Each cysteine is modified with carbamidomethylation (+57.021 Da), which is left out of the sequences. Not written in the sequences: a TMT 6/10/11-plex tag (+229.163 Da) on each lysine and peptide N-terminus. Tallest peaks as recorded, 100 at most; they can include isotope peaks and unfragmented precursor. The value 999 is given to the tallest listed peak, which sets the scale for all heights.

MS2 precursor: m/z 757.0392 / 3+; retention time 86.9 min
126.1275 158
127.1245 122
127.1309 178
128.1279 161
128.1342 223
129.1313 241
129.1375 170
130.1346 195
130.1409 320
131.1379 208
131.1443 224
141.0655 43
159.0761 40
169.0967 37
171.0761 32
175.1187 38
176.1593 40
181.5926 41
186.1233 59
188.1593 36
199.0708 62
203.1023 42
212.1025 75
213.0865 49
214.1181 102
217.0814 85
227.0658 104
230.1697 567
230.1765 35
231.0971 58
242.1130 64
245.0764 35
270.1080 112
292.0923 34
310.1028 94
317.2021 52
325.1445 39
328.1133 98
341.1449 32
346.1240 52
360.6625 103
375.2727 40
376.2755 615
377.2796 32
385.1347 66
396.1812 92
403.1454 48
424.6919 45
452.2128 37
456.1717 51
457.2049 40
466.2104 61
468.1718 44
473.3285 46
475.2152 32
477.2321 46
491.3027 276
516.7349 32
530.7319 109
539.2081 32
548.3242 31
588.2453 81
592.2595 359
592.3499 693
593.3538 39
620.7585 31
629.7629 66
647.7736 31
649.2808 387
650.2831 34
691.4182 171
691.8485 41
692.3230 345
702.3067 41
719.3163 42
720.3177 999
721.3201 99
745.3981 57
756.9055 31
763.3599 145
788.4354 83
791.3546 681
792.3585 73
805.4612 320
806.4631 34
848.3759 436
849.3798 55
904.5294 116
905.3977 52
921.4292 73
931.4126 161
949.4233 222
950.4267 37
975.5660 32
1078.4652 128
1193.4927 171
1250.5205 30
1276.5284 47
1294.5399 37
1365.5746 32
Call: SCDGAAGTEDTAVNVTDK (99%)
Mods: only the fixed ones
Elemental formula: C86[13C]8H155N23[15N]2O37S
Theoretical neutral mass: 2268.0946 Da
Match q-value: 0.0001
Neutral mass: 2268.096 Da
What each peak is: 126.1275 (tag reporter) | 127.1245 (tag reporter) | 127.1309 (tag reporter) | 128.1279 (tag reporter) | 128.1342 (tag reporter) | 129.1313 (tag reporter) | 129.1375 (tag reporter) | 130.1346 (tag reporter) | 130.1409 (tag reporter) | 131.1379 (tag reporter) | 131.1443 (tag reporter) | 141.0655 (GT-H2O internal) | 159.0761 (GT internal) | 186.1233 (VN-CO internal) | 199.0708 (DT-H2O internal) | 203.1023 (TE-CO internal) | 213.0865 (TE-H2O internal) | 214.1181 (VN internal) | 217.0814 (DT internal) | 227.0658 (ED-H2O internal) | 230.1697 (whole tag) | 231.0971 (TE internal) | 245.0764 (ED internal) | 317.2021 (b1) | 328.1133 (TED-H2O internal) | 346.1240 (TED internal) | 376.2755 (y1) | 377.2796 (y1 isotope) | 403.1454 (GTED internal) | 477.2321 (b2) | 491.3027 (y2) | 592.2595 (b3) | 592.3499 (y3) | 593.3538 (y3 isotope) | 649.2808 (b4) | 650.2831 (b4 isotope) | 691.4182 (y4) | 692.3230 (a5) | 702.3067 (b5-H2O) | 720.3177 (b5) | 721.3201 (b5 isotope) | 763.3599 (a6) | 788.4354 (y5-NH3) | 791.3546 (b6) | 792.3585 (b6 isotope) | 805.4612 (y5) | 806.4631 (y5 isotope) | 848.3759 (b7) | 849.3798 (b7 isotope) | 904.5294 (y6) | 921.4292 (a8) | 931.4126 (b8-H2O) | 949.4233 (b8) | 950.4267 (b8 isotope) | 975.5660 (y7) | 1078.4652 (b9) | 1193.4927 (b10) | 1276.5284 (b11-H2O) | 1294.5399 (b11) | 1365.5746 (b12)

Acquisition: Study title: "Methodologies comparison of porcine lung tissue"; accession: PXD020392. The analysed material came from Sus scrofa domesticus. Recorded for this sample: material: lung tissue; tmt mix: control and hydrogen sulfide inhalation lung samples; fraction: fraction 4. Cleavage enzyme: trypsin. These are HCD spectra acquired on Orbitrap Fusion Lumos.